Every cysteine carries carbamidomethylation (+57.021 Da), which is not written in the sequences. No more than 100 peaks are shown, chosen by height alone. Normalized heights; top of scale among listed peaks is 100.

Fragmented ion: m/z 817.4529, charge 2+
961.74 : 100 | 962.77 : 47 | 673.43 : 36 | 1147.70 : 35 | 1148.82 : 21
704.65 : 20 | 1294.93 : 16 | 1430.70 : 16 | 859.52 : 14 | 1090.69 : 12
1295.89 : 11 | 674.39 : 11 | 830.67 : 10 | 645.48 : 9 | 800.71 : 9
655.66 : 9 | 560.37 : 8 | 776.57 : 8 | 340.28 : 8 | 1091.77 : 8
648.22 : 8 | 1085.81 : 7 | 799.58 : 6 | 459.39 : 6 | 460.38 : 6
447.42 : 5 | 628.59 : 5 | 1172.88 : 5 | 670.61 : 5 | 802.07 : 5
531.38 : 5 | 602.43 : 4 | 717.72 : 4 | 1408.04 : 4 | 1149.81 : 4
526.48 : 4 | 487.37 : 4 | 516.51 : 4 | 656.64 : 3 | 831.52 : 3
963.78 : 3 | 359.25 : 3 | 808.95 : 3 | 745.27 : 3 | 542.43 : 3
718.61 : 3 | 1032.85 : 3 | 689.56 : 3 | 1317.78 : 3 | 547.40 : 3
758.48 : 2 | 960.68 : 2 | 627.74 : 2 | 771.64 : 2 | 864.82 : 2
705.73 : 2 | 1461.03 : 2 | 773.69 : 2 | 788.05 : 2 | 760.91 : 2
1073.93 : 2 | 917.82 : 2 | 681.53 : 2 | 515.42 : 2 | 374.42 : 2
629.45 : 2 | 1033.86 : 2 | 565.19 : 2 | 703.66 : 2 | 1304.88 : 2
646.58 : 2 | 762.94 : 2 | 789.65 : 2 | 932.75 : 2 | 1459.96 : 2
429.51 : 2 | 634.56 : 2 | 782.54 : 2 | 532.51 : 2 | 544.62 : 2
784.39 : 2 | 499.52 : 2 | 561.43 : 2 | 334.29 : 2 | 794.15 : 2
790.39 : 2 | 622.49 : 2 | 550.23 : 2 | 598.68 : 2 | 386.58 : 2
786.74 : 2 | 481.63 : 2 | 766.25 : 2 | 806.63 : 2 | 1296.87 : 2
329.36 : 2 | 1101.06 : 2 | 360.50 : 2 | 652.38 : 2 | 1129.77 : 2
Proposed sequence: LLLFGEPFDAATALR - confident
Mods: none
Calculated monoisotopic mass: 1632.8875 Da
Mass error: +2.3 ppm
Source protein: Enoyl-CoA hydratase/isomerase family protein (MXAN_7157, Q1CWF3)
Protein's organism: Myxococcus xanthus
Stretches of unproven order: P7-D9, A11-T12, A13-R15
Fragment ions: b3 at 340.28, y3 at 359.25, a4 at 459.39, b4 at 487.37, a5 at 516.51, b5-H2O at 526.48, y5 at 531.38, y5 M+1 at 532.51, y6 at 602.43, a6 at 645.48, b6-H2O at 655.66, b6-H2O M+1 at 656.64, b6 at 673.43, b6 M+1 at 674.39, y13^2+ at 704.65, y9 at 961.74, y9 M+1 at 962.77, b10-H2O at 1085.81, y10 at 1090.69, y10 M+1 at 1091.77, y11 at 1147.70, y11 M+1 at 1148.82, y12 at 1294.93, y12 M+1 at 1295.89

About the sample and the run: Origin (species): Myxococcus xanthus DK 1622. Experimental condition: strain: DK1622; material: colony cells from interaction zone; medium: CTT agar (1.5%); pairing: wild type with wild type (non-boundary); genotype: wild type. Peptides were produced with trypsin as the protease. MS instrument: LTQ Orbitrap Velos | fragmentation: CID. Fragment tolerance: 0.5 m/z.